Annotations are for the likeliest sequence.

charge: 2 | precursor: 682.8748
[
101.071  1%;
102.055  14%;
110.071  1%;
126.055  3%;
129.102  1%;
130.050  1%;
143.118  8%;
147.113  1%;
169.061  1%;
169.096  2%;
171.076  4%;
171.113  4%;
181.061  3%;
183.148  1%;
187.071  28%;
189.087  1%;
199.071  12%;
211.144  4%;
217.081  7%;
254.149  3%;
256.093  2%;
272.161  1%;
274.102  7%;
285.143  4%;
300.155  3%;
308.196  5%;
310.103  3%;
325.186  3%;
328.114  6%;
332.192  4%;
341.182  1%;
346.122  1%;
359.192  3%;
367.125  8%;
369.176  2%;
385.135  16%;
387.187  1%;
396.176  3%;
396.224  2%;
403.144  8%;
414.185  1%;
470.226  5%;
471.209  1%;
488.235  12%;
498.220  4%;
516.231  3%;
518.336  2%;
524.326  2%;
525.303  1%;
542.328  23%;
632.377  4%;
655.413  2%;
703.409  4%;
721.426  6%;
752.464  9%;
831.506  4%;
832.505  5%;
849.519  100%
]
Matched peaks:
y1 +K	147.11
y3 +NA	332.19
y5 +PL	542.33
y6 +L	655.41
y7 +P	752.46
y8 +P	849.52
b2 +ES	217.08
b3 +E	346.12
b4 +G	403.14
b5 +I	516.23
y1-H2O	129.10
y5-NH3	525.30
b2-H2O	199.07
b3-H2O	328.11
b4-H2O	385.14
b5-H2O	498.22
a1	102.06
a2	189.09
a5	488.24
int GI-CO	143.12
int EG-H2O	169.06
int GI	171.11
int IP-CO	183.15
int EG	187.07
int IP	211.14
int SEG-H2O	256.09
int SEG	274.10
int EGI	300.16
int IPP	308.20
int PLN	325.19
int SEGI	387.19
int PLNA	396.22
int PPLPL	518.34
int PPLPLN	632.38
Peptide: ESEGIPPLPLNAK, probability 99%
Modified residues: none
Formula: C61H101N15O20
Bond coverage: 9 of 12
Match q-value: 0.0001
Precursor neutral mass: 1363.735 Da
Stretches of unproven order: E1-S2, P9-L10, N11-A12

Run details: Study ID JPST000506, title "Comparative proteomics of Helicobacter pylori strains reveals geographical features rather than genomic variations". Sample details: organism: Helicobacter pylori. Digestion protease: trypsin.